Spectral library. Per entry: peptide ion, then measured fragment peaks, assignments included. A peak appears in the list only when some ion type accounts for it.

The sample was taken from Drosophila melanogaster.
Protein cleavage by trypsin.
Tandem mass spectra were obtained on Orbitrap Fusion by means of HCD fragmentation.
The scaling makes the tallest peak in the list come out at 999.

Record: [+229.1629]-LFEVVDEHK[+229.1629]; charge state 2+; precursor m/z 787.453
[
110.071 <94> Imm-H
120.081 <25> Imm-F
230.170 <999> tag ion
249.098 <15> int EH-H2O
249.123 <11> int FE-CO
267.108 <28> int EH
277.118 <53> int FE
315.259 <255> a1
343.254 <391> b1
376.186 <30> int FEV
376.275 <394> y1
382.135 <15> int DEH
462.327 <63> a2
481.202 <12> int VDEH
490.322 <192> b2
495.324 <13> y2-H2O
513.334 <369> y2
591.370 <132> a3
619.364 <601> b3
624.366 <91> y3-H2O
642.376 <359> y3
690.437 <95> a4
718.433 <350> b4
740.376 <13> y4-NH3
757.403 <232> y4
778.448 <39> parent-H2O^2
789.506 <30> a5
817.501 <176> b5
856.471 <205> y5
914.519 <10> b6-H2O
932.528 <535> b6
955.540 <149> y6
1033.575 <66> a7
1061.571 <254> b7
1066.573 <26> y7-H2O
1084.582 <96> y7
1170.634 <53> a8
1198.628 <77> b8
1213.638 <13> y8-H2O
1231.650 <223> y8
]
Confidence: secure, 99%